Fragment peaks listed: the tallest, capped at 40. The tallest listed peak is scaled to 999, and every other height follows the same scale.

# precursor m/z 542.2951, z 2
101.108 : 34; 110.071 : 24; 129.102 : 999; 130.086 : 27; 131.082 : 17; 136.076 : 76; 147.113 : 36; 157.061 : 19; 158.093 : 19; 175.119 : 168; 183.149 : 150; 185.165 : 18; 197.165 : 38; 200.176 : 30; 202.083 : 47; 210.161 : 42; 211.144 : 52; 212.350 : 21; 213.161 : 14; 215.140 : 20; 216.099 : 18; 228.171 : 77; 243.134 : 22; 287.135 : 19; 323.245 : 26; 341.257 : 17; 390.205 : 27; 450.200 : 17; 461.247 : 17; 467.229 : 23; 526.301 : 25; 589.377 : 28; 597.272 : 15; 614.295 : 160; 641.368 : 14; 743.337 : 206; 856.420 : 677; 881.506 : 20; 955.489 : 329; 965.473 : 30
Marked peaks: {"101.11": "a1", "136.08": "imm(Y)", "158.09": "y1-NH3", "175.12": "y1", "185.17": "internal-VI-CO", "200.18": "a2", "210.16": "b2-H2O", "211.14": "b2-NH3", "213.16": "internal-VI", "215.14": "internal-IE-CO", "228.17": "b2", "243.13": "internal-IE", "287.14": "y2-NH3", "323.25": "b3-H2O", "341.26": "b3", "390.21": "internal-IEF", "450.20": "y3-NH3", "467.23": "y3", "597.27": "y4-NH3", "614.30": "y4", "743.34": "y5", "856.42": "y6", "955.49": "y7"}
First choice: KVIEFYER
Confidence: 0.99
Mods: none | Matched intensity: 58% | Bond coverage: 6 of 7 | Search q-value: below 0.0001 | Taxon: Bacillus subtilis | Order not fixed by the main ion series: Y6-E7

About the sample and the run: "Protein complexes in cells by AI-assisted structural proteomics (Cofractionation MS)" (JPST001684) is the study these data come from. The analysed material came from Bacillus subtilis subsp. subtilis str. 168. Sample conditions: strain: 168. enzyme=trypsin. The peptides were measured on Q Exactive.